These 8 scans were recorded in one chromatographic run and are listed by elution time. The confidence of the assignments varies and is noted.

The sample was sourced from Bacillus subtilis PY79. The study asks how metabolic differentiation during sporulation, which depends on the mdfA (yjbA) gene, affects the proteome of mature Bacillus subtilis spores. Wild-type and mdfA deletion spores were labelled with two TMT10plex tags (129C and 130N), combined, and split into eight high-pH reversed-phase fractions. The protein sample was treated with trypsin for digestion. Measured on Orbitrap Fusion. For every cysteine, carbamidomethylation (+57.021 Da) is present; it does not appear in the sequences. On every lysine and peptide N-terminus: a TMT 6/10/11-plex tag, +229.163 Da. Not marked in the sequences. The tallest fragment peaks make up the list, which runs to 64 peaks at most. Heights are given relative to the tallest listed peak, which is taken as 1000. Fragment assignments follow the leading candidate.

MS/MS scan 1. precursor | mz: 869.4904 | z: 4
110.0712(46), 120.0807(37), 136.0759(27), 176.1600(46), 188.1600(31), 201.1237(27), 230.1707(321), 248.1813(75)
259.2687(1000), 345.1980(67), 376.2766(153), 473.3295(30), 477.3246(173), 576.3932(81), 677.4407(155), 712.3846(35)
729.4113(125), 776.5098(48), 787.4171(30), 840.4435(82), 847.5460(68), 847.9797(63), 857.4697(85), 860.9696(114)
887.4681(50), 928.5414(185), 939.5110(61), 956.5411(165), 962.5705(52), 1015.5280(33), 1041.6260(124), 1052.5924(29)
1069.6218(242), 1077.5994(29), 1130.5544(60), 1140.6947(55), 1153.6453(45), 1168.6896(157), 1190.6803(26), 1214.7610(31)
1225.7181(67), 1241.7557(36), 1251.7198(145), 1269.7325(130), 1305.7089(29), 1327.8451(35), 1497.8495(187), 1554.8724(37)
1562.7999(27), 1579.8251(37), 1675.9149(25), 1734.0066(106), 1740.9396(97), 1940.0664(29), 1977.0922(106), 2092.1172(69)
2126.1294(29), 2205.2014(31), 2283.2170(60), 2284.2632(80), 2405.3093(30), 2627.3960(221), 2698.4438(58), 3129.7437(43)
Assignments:
* 376.28 = y1
* 477.32 = y2
* 576.39 = y3
* 677.44 = y4
* 776.51 = y5
* 847.55 = y6
* 962.57 = y7
* 1077.60 = y8
* 1190.68 = y9
* 1305.71 = y10
* 1734.01 = y12
* 1977.09 = y15
* 2092.12 = y16
* 2205.20 = y17
* 2405.31 = y19
* 3129.74 = y25
* 345.20 = b1
* 729.41 = b4
* 857.47 = b5
* 956.54 = b6
* 1069.62 = b7
* 1168.69 = b8
* 1269.73 = b9
* 1497.85 = b11
* 1554.87 = b12
* 1740.94 = b14
* 2284.26 = b17
* 2627.40 = b20
* 2698.44 = b21
* 712.38 = b4-NH3
* 840.44 = b5-NH3
* 939.51 = b6-NH3
* 1052.59 = b7-NH3
* 1251.72 = b9-H2O
* 928.54 = a6
* 1041.63 = a7
* 1140.69 = a8
* 201.12 = internal VT
* 230.17 = intact tag
Likeliest peptide: DLRDQVIVTIDGADAKDLDDAVTVTK isolated at M+1 0.99
Molecular formula: C142[13C]12H260N35[15N]3O51
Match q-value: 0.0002
Protein: Ribonuclease R (rnr, O32231)

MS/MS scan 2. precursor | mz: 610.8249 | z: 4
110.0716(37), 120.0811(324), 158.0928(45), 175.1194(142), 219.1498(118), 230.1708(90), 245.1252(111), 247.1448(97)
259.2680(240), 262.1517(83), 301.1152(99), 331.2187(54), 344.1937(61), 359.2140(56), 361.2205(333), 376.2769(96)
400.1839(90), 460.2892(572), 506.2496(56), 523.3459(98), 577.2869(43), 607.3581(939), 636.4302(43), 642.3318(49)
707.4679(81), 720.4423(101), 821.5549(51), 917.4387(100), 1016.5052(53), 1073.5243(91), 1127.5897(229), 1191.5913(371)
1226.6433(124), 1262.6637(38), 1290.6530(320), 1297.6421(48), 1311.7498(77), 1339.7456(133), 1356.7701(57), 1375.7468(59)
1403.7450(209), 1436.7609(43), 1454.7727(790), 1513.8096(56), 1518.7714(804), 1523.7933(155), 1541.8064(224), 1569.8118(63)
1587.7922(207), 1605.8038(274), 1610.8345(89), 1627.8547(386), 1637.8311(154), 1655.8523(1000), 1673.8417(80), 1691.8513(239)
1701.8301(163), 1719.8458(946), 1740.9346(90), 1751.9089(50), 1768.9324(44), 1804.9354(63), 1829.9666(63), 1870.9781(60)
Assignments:
* 175.12 = y1
* 262.15 = y2
* 361.22 = y3
* 460.29 = y4
* 607.36 = y5
* 720.44 = y6
* 359.21 = b1
* 506.25 = b2
* 577.29 = b3
* 1191.59 = b8
* 1290.65 = b9
* 1403.75 = b10
* 1518.77 = b11
* 1605.80 = b12
* 1719.85 = b13
* 158.09 = y1-NH3
* 245.13 = y2-NH3
* 344.19 = y3-NH3
* 642.33 = b4-CH4SO
* 1127.59 = b8-CH4SO
* 1339.75 = b10-CH4SO
* 1454.77 = b11-CH4SO
* 1541.81 = b12-CH4SO
* 1587.79 = b12-H2O
* 1655.85 = b13-CH4SO
* 1701.83 = b13-H2O
* 1768.93 = b14-CH4SO
* 331.22 = a1
* 1262.66 = a9
* 1375.75 = a10
* 1691.85 = a13
* 219.15 = internal FV-CO
* 247.14 = internal FV
* 120.08 = Imm-F
* 230.17 = intact tag
Likeliest peptide: EM[Oxidation]AETLRDVIDSNIFVVSR isolated at M+1 0.99
Molecular formula: C102[13C]4H176N27[15N]O35S
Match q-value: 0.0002
Protein: Global transcriptional regulator CodY (codY, P39779)

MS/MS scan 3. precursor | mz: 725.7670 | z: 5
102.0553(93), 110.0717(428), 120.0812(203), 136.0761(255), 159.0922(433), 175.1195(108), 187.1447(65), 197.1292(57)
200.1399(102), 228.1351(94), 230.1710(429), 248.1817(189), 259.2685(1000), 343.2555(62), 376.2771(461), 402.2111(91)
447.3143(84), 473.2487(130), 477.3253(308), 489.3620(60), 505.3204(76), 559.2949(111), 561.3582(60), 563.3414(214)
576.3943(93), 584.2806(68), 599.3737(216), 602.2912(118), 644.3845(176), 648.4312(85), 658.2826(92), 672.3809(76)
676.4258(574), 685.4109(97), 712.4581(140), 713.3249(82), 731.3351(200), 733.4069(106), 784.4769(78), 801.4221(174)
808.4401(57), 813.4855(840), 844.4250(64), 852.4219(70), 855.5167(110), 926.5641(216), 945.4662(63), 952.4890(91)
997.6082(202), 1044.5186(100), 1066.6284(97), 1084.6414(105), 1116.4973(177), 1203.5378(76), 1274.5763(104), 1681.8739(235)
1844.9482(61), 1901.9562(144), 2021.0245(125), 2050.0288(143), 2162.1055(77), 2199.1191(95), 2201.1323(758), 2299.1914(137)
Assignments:
* 175.12 = y1
* 563.34 = b3
* 676.43 = b4
* 813.49 = b5
* 926.56 = b6
* 997.61 = b7
* 1084.64 = b8
* 2299.19 = b19
* 402.21 = y4-CH4SO
* 473.25 = y5-CH4SO
* 602.29 = y6-CH4SO
* 731.34 = y7-CH4SO
* 844.43 = y8-CH4SO
* 945.47 = y9-CH4SO
* 1066.63 = b8-H2O
* 648.43 = a4
* 102.06 = Imm-E
* 110.07 = Imm-H
* 120.08 = Imm-F
* 136.08 = Imm-Y
* 159.09 = Imm-W
* 230.17 = intact tag
Likeliest peptide: YLGIHIASPVFDGAREEDVWETLEEAGM[Oxidation]SR isolated at M+2 0.80; alternatively YLGIHIASPVFDGAREEDVW[Oxidation]ETLEEAGMSR isolated at M+2 0.10
Same sequence; the site is what is uncertain.
Protein: DNA-directed RNA polymerase subunit beta (rpoB, P37870)

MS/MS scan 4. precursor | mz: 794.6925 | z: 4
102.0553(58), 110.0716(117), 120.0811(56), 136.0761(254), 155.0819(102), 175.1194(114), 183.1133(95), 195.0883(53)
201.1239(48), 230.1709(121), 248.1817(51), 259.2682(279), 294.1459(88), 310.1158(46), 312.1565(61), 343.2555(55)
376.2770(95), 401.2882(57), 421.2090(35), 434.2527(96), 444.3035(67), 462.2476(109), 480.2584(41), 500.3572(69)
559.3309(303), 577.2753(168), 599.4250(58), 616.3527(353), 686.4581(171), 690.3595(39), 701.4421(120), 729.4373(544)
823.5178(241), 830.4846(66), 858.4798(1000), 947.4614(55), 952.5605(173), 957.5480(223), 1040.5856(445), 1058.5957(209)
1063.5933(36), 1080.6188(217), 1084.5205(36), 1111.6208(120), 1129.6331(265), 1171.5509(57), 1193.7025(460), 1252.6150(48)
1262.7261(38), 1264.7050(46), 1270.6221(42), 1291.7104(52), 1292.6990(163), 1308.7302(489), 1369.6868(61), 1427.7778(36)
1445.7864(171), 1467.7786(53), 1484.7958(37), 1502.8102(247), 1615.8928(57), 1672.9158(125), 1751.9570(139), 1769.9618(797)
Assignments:
* 175.12 = y1
* 401.29 = y3
* 500.36 = y4
* 599.43 = y5
* 686.46 = y6
* 823.52 = y7
* 952.56 = y8
* 1080.62 = y9
* 1193.70 = y10
* 343.26 = b1
* 444.30 = b2
* 559.33 = b3
* 616.35 = b4
* 729.44 = b5
* 858.48 = b6
* 957.55 = b7
* 1058.60 = b8
* 1129.63 = b9
* 1292.70 = b10
* 1063.59 = y9-NH3
* 1427.78 = y12-NH3
* 1751.96 = y16-NH3
* 1040.59 = b8-H2O
* 701.44 = a5
* 830.48 = a6
* 1264.71 = a10
* 155.08 = internal PG
* 183.11 = internal VT-H2O
* 195.09 = internal GH
* 201.12 = internal VT
* 462.25 = internal PGIGH
* 102.06 = Imm-E
* 110.07 = Imm-H
* 136.08 = Imm-Y
* 230.17 = intact tag
Likeliest peptide: LTN[Deamidated]GIEVTAYIPGIGHNLQEHSVVLIR isolated at M+2 0.90
Molecular formula: C140[13C]4H234N37[15N]O42
Protein: Small ribosomal subunit protein uS12 (rpsL, P21472)

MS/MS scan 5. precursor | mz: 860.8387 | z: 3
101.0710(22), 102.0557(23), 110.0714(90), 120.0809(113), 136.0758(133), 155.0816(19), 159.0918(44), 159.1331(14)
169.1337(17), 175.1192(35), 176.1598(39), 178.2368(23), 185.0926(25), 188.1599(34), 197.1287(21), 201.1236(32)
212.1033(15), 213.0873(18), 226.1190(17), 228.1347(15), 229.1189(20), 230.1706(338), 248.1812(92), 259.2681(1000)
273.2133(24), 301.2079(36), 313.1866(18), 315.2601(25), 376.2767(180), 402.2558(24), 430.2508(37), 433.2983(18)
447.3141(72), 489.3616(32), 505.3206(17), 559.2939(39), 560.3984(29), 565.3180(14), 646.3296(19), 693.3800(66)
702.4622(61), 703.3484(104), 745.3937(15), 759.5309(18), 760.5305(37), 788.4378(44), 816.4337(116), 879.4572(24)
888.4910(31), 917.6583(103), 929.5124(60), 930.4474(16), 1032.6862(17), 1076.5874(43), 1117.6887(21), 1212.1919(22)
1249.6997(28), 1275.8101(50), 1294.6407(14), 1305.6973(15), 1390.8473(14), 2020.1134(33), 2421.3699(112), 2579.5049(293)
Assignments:
* 376.28 = y1
* 447.31 = y2
* 560.40 = y3
* 917.66 = y4
* 1032.69 = y5
* 301.21 = b1
* 430.25 = b2
* 559.29 = b3
* 646.33 = b4
* 703.35 = b5
* 816.43 = b6
* 929.51 = b7
* 1076.59 = b8
* 273.21 = a1
* 402.26 = a2
* 788.44 = a6
* 102.06 = Imm-E
* 120.08 = Imm-F
* 230.17 = intact tag
Likeliest peptide: AEESGIIFIDEIDKIAK isolated at M+2 0.99
Molecular formula: C109[13C]12H199N22[15N]3O35
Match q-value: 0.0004
Protein: ATP-dependent protease ATPase subunit ClpY (clpY, P39778)

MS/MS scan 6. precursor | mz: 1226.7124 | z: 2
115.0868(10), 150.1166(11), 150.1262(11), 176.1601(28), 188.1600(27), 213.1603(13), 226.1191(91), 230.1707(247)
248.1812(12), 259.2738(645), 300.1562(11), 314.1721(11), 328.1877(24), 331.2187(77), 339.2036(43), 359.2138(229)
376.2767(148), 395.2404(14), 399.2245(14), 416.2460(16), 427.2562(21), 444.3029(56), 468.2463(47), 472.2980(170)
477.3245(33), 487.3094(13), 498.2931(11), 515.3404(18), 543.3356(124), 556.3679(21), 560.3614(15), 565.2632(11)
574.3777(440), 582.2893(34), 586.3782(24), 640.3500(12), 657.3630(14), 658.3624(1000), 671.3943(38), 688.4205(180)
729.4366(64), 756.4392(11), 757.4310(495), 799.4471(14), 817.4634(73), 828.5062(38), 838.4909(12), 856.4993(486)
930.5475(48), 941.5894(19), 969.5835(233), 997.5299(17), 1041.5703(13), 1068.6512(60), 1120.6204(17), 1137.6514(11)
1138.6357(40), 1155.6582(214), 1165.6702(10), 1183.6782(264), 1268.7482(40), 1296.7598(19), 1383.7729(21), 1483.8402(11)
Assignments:
* 376.28 = y1
* 477.32 = y2
* 574.38 = y3
* 688.42 = y4
* 817.46 = y5
* 930.55 = y6
* 1155.66 = y8
* 1268.75 = y9
* 1383.77 = y10
* 359.21 = b1
* 472.30 = b2
* 543.34 = b3
* 658.36 = b4
* 757.43 = b5
* 856.50 = b6
* 969.58 = b7
* 1068.65 = b8
* 1183.68 = b9
* 1296.76 = b10
* 556.37 = y3-H2O
* 671.39 = y4-NH3
* 799.45 = y5-H2O
* 1041.57 = y7-NH3
* 1137.65 = y8-H2O
* 1138.64 = y8-NH3
* 640.35 = b4-H2O
* 838.49 = b6-H2O
* 1165.67 = b9-H2O
* 331.22 = a1
* 444.30 = a2
* 515.34 = a3
* 729.44 = a5
* 828.51 = a6
* 941.59 = a7
* 213.16 = internal VL
* 226.12 = internal PQ
* 300.16 = internal LAD
* 314.17 = internal DVV
* 328.19 = internal LVD
* 339.20 = internal IPQ
* 399.22 = internal LADV
* 427.26 = internal DVVL
* 468.25 = internal PQLE
* 582.29 = internal PQLEN
* 230.17 = intact tag
Likeliest peptide: ELADVVLVDIPQLENPTK isolated at M+1 0.99
Molecular formula: C105[13C]8H189N23[15N]2O34
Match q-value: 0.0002
Protein: Malate dehydrogenase (mdh, P49814)

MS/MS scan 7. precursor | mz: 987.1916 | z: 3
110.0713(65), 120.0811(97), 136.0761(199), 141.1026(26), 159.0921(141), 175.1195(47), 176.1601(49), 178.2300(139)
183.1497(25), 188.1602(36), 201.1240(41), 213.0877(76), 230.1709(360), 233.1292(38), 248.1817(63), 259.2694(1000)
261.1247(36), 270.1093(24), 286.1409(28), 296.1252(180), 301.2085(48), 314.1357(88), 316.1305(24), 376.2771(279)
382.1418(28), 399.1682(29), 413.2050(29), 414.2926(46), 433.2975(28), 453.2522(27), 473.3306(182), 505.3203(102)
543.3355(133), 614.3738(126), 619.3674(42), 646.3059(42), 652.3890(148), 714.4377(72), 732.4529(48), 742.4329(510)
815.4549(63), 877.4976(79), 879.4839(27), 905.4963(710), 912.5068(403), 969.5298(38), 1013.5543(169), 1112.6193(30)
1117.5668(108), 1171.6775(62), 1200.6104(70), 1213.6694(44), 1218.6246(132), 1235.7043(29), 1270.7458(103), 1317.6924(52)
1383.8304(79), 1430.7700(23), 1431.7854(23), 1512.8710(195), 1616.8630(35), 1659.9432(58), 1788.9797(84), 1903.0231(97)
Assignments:
* 376.28 = y1
* 505.32 = y2
* 652.39 = y3
* 815.45 = y4
* 912.51 = y5
* 1013.55 = y6
* 1112.62 = y7
* 1213.67 = y8
* 301.21 = b1
* 414.29 = b2
* 543.34 = b3
* 614.37 = b4
* 742.43 = b5
* 905.50 = b6
* 1117.57 = b8
* 1218.62 = b9
* 1317.69 = b10
* 1430.77 = b11
* 1616.86 = b12
* 1200.61 = b9-H2O
* 714.44 = a5
* 877.50 = a6
* 201.12 = internal TV
* 213.09 = internal PD
* 233.13 = internal YP-CO
* 261.12 = internal YP
* 296.13 = internal PDT-H2O
* 314.14 = internal PDT
* 316.13 = internal WE
* 413.21 = internal PDTV
* 120.08 = Imm-F
* 136.08 = Imm-Y
* 159.09 = Imm-W
* 230.17 = intact tag
* 1431.79 = b11+i
Likeliest peptide: AIEAQYPDTVLWETVTPYFEK isolated at M+1 0.99
Molecular formula: C134[13C]8H210N26[15N]2O40
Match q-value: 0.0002
Protein: Uncharacterized protein YrkN (yrkN, P54441)

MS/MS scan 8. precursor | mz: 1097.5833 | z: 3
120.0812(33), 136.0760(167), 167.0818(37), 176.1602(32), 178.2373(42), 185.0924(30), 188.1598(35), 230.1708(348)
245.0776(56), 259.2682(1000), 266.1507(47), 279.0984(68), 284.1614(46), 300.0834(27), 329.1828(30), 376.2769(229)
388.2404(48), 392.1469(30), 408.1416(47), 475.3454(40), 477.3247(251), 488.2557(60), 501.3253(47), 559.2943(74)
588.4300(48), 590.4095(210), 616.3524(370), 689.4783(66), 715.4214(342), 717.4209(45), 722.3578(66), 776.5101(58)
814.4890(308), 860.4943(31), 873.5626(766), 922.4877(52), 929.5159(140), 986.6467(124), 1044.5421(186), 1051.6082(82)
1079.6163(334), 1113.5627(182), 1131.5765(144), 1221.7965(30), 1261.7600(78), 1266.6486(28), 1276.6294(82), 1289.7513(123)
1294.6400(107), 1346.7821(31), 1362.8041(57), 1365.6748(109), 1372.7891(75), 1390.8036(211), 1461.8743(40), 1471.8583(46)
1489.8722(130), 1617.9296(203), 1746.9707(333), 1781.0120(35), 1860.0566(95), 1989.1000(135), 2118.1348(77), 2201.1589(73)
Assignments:
* 376.28 = y1
* 477.32 = y2
* 590.41 = y3
* 689.48 = y4
* 776.51 = y5
* 873.56 = y6
* 986.65 = y7
* 388.24 = b2
* 501.33 = b3
* 616.35 = b4
* 715.42 = b5
* 814.49 = b6
* 929.52 = b7
* 1044.54 = b8
* 1131.58 = b9
* 1294.64 = b10
* 1365.67 = b11
* 1113.56 = b9-H2O
* 1276.63 = b10-H2O
* 1266.65 = a10
* 167.08 = internal PS-H2O
* 185.09 = internal PS
* 245.08 = internal DE
* 266.15 = internal PSV-H2O
* 279.10 = internal YD
* 284.16 = internal PSV
* 392.15 = internal DEF
* 408.14 = internal YDE
* 120.08 = Imm-F
* 136.08 = Imm-Y
* 230.17 = intact tag
Likeliest peptide: SALDVVDDSYANGIYDEFVIPSVITK isolated at M+2 0.85; alternatively SALDVVDDSYAN[Deamidated]GIYDEFVIPSVITK isolated at M+1 0.15
Either deamidation, or the instrument picked a heavier isotope.
Molecular formula: C144[13C]8H236N30[15N]2O48
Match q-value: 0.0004
Protein: 2,3-bisphosphoglycerate-independent phosphoglycerate mutase (gpmI, P39773)